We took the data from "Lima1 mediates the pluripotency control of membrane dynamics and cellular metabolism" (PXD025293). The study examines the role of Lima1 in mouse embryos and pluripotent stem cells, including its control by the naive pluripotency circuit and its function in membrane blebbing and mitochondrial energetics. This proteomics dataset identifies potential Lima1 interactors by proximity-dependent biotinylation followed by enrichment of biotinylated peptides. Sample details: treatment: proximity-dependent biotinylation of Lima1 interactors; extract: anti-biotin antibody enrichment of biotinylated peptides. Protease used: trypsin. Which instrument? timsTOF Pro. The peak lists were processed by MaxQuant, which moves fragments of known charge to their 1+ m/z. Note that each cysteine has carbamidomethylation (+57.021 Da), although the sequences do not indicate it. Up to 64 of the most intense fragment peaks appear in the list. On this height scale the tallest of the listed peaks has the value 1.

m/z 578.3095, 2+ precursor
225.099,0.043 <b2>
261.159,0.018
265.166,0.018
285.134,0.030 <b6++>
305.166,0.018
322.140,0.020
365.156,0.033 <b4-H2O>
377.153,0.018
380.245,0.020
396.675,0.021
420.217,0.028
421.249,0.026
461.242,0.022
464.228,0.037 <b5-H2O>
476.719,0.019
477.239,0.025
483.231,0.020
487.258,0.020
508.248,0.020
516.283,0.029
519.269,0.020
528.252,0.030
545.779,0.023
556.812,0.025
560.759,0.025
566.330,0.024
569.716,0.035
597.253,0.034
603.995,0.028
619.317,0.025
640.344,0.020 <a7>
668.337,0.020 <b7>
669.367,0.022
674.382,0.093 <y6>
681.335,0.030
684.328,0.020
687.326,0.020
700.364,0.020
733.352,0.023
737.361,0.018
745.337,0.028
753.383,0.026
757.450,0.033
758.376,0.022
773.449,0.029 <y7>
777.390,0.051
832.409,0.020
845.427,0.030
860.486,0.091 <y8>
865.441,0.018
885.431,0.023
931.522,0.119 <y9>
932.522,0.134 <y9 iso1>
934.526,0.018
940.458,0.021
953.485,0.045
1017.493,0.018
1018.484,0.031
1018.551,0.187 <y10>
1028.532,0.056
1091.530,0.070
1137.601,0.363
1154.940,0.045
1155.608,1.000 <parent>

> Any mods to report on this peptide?
No, none to report.

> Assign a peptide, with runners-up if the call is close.
HSASVSVLAER (confidence 0.99)

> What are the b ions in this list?
b2, b6 and b7.